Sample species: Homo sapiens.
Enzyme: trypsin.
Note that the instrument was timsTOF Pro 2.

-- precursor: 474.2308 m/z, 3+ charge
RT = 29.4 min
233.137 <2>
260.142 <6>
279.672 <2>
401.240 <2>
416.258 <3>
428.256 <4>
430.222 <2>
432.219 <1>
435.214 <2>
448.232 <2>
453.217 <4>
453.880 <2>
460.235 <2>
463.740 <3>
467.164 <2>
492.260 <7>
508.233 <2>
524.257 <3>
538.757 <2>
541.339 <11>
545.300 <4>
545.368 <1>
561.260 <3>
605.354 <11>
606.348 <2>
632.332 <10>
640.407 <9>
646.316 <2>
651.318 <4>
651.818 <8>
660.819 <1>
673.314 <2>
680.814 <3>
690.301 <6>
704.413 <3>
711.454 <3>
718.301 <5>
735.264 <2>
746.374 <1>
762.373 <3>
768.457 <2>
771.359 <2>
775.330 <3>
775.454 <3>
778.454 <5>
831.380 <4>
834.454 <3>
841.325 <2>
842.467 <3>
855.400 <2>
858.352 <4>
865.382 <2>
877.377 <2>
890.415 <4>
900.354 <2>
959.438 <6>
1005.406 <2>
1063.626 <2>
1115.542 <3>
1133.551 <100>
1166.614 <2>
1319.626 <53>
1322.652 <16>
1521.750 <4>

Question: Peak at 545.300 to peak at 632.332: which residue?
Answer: The distance between the peaks is 87.032, which fits the residue mass of serine (S), 87.032.

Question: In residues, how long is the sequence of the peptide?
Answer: 11 residues long.

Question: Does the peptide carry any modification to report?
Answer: None to report.

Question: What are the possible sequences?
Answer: TWSREESELQR
Match confidence: 0.99

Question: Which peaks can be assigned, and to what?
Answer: y9+ at 1133.551 | y10+ at 1319.626 | y5+ at 632.332 | y7+ at 890.415 | y4+ at 545.300 | y9-H2O+ at 1115.542 | y3+ at 416.258

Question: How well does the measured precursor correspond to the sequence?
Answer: Compared with the calculated m/z (474.2320), the error amounts to -2.6 ppm.

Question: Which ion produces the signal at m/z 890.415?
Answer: What appears at m/z 890.415 is y7+, namely the last 7 residues (EESELQR), charge 1+.

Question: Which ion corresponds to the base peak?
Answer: That peak, m/z 1133.551, is y9+: the last 9 residues (SREESELQR), charge 1+.